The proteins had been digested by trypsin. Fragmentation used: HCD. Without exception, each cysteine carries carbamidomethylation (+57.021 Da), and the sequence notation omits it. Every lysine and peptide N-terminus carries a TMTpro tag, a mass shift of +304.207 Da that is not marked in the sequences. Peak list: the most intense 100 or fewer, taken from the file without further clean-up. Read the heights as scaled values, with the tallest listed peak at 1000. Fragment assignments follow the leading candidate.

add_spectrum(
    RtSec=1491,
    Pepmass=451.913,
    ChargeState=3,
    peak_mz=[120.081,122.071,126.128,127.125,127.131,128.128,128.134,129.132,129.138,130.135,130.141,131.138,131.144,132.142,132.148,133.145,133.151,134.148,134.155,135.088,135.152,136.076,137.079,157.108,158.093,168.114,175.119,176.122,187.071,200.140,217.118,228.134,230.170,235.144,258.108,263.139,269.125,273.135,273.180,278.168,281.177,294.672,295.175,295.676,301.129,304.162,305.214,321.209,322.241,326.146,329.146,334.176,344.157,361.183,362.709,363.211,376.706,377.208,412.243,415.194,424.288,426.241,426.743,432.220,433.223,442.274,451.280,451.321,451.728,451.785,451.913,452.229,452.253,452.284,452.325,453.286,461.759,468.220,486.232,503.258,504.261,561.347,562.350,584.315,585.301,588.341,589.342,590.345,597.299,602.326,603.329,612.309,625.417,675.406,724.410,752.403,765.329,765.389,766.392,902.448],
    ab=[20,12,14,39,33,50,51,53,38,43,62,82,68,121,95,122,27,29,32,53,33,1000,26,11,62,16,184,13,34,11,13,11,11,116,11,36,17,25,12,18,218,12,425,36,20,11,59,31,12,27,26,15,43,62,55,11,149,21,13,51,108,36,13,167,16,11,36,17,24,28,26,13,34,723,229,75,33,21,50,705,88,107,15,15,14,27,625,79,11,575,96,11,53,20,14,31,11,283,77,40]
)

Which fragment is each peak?
120.081,imm(F)
126.128,reporter ion
127.125,reporter ion
127.131,reporter ion
128.128,reporter ion
128.134,reporter ion
129.132,reporter ion
129.138,reporter ion
130.135,reporter ion
130.141,reporter ion
131.138,reporter ion
131.144,reporter ion
132.142,reporter ion
132.148,reporter ion
133.145,reporter ion
133.151,reporter ion
134.148,reporter ion
134.155,reporter ion
135.152,reporter ion
136.076,imm(Y)
137.079,imm(Y) 13C
157.108,y1-H2O
158.093,y1-NH3
175.119,y1
176.122,y1 13C
187.071,internal GE
235.144,internal YV-CO
258.108,internal AGE
263.139,internal YV
273.135,internal HY-CO
295.175,b2++
295.676,b2++ 13C
301.129,internal HY
304.162,y2
305.214,cleaved tag
329.146,internal AAGE
334.176,internal YVA
344.157,y3-NH3
361.183,y3
376.706,b3++
377.208,b3++ 13C
415.194,y4-NH3
424.288,a1
426.241,b4++
426.743,b4++ 13C
432.220,y4
433.223,y4 13C
451.913,p+++
461.759,b5++
486.232,y5-NH3
503.258,y5
504.261,y5 13C
561.347,a2
562.350,a2 13C
584.315,y6-H2O
585.301,y6-NH3
589.342,b2
590.345,b2 13C
602.326,y6
603.329,y6 13C
724.410,a3
752.403,b3
765.389,y7
766.392,y7 13C
902.448,y8

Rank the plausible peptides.
FHYVAAGER (99%)

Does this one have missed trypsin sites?
No missed sites.

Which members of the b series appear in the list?
b2, b3, b4 and b5.

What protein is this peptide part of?
Epoxide hydrolase 4 (Ephx4, Q6IE26), residues 81 to 89.

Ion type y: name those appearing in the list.
y1, y2, y3, y4, y5, y6, y7 and y8.